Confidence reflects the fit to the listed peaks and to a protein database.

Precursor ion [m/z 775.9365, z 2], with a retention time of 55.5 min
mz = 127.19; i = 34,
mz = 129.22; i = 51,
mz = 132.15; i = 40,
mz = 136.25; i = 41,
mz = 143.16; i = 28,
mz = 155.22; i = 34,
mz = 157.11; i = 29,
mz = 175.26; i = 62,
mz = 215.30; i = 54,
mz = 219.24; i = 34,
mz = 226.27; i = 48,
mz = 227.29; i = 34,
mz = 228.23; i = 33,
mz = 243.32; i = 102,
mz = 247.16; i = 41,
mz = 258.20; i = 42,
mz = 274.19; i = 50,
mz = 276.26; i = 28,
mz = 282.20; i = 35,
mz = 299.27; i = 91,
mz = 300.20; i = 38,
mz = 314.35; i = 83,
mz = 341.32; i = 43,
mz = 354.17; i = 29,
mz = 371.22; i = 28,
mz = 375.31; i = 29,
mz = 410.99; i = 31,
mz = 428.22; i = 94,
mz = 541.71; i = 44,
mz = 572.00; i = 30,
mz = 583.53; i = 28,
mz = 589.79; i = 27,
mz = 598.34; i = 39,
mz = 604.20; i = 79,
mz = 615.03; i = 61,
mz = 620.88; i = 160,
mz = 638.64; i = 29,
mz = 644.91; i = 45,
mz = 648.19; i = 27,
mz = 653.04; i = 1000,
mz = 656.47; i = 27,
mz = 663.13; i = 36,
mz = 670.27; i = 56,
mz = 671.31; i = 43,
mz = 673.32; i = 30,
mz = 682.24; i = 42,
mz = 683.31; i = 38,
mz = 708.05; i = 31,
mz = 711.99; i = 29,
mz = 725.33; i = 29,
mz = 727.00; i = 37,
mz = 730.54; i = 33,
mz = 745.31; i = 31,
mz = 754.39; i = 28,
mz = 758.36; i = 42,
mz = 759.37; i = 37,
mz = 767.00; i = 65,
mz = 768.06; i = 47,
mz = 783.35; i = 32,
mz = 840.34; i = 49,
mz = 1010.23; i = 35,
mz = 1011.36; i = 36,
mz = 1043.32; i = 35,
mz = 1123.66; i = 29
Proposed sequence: AVQELGLGLSASLHR (0.99)
Theoretical neutral mass: 1549.8576 Da
Explained intensity: 15%
Source protein: Rootletin (Crocc, Q8CJ40)
Protein positions: 336-350
Organism: Mus musculus
Precursor neutral mass: 1549.858 Da
Peak assignments: 175.26 (y1), 583.53 (y5), 670.27 (y6), 783.35 (y7), 840.34 (y8), 1123.66 (y11), 299.27 (b3), 428.22 (b4), 598.34 (b6), 157.11 (y1-H2O), 282.20 (b3-NH3), 143.16 (a2)

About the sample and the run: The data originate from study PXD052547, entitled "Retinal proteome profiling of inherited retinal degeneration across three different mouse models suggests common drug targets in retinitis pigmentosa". Sample organism: Mus musculus. Experimental condition: material: retina; genotype: RhoP23H/WT heterozygous; health: retinitis pigmentosa model (autosomal dominant). enzyme=trypsin. These are HCD spectra acquired on Orbitrap Fusion Lumos. Fragment m/z values are accurate only to about 0.5.